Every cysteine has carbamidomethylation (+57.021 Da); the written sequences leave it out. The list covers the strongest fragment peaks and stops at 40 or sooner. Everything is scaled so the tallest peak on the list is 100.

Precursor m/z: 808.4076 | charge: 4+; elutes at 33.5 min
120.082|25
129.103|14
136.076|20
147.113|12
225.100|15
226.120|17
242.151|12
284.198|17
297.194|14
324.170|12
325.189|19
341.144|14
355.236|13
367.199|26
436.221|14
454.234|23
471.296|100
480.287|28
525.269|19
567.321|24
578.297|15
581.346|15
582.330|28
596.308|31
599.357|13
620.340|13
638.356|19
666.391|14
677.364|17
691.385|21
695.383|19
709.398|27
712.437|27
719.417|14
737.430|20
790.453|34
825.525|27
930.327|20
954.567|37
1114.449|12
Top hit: VSHSEDDCLAFKVHQYFNVELIQPGAVK
Conf.: probable
Runners-up: none close
Elemental formula: C145H220N38O44S
Matched intensity: 46%
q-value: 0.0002
Fragment ions: 147.113: y1; 471.296: y5; 599.357: y6; 712.437: y7; 825.525: y8; 954.567: y9; 324.170: b3; 930.327: b8; 1114.449: b10; 129.103: y1-H2O; 582.330: y6-NH3; 226.120: int. PGA; 325.189: int. PGAV; 355.236: int. LIQ; 120.082: F immonium; 136.076: Y immonium

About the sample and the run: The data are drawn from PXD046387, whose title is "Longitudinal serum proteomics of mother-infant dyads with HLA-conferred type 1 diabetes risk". The sample is from Homo sapiens. Sample conditions: material: serum; clinical group: HLA-conferred type 1 diabetes risk. The digestion used trypsin. Instrument: Q Exactive HF (fragmentation by HCD).